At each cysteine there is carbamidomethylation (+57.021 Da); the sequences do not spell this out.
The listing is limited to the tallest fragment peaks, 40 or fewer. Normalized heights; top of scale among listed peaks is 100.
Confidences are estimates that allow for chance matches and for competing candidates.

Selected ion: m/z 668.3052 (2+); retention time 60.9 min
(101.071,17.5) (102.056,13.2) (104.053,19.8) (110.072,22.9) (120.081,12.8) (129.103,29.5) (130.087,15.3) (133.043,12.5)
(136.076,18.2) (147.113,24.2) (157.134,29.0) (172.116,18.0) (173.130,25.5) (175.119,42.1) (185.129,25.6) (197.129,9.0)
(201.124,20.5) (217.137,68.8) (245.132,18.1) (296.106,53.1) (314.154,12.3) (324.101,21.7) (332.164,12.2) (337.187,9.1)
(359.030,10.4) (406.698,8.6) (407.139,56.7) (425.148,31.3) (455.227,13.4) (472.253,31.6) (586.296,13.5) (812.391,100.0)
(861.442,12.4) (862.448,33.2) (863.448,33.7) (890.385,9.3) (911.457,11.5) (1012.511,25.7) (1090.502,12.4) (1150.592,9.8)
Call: CYTVPENPAER
ID confidence: secure, 99%
Formula: C56H86N16O20S | Precursor mass error: +2.5 ppm | Matched intensity: 53% | Bonds covered: 6 of 10 | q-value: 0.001 | Neutral mass: 1334.596 Da | Order taken from the database: C1-Y2, P5-E6, P8-E10
Labelled peaks: E immonium = 102.056, a1 = 133.043, Y immonium = 136.076, internal TV-CO = 173.130, y1 = 175.119, internal VP = 197.129, internal TV = 201.124, a2 = 296.106, b2 = 324.101, y7(2+) = 406.698, b3-H2O = 407.139, b3 = 425.148, y4-NH3 = 455.227, y4 = 472.253, y5 = 586.296, y7 = 812.391, y8 = 911.457, y9 = 1012.511

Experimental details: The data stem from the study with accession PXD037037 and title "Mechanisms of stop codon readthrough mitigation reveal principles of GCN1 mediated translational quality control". The study's record names Caenorhabditis elegans and Homo sapiens. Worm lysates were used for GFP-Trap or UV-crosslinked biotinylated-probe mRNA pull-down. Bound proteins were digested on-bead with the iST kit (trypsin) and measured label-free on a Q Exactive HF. Protein cleavage by trypsin. Fragmentation by HCD; spectra measured on Q Exactive HF.